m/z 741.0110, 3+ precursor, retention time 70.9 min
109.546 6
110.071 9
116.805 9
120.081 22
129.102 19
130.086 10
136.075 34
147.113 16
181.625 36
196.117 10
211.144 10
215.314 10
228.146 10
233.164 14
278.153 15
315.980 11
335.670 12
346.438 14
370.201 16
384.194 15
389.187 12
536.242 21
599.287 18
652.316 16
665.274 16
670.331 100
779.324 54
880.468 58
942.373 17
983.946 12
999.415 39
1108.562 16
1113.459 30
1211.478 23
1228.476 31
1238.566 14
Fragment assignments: 670.331: b6 | 880.468: b8 | 779.324: y6 | 999.415: y8 | 136.075: imm Y | 1228.476: y10 | 1113.459: y9 | 120.081: imm F | 536.242: y4 | 129.102: y1-H2O | 599.287: b5 | 942.373: y7 | 1108.562: b10 | 147.113: y1 | 652.316: b6-H2O | 665.274: y5 | 384.194: b7++ | 278.153: y2 | 233.164: a2 | 389.187: y3-H2O | 335.670: b6++ | 211.144: int. PI | 130.086: y1-NH3 | 110.071: imm H
Best candidate: LFSHNAPILDNGYNEEEMK
Posterior probability: 0.99
Could also be: none
Molecular formula: C97H145N25O33S
Theoretical neutral mass: 2220.0157 Da
Mass error: -2.1 ppm
Intensity explained: 78%
Bonds covered: 13 of 18
Peptide ends: one end was not made by the enzyme
Order not shown by the fragments: L1-N5

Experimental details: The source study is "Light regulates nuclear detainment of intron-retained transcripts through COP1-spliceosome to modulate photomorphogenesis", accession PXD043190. The biological material was derived from Arabidopsis thaliana. Sample conditions: genotype: DCS2 overexpression (YFP tag); treatment: immunoprecipitation bait DCS2 (YFP tag). Protein digestion was performed with trypsin. Precursors were fragmented using HCD; instrument: Orbitrap Fusion.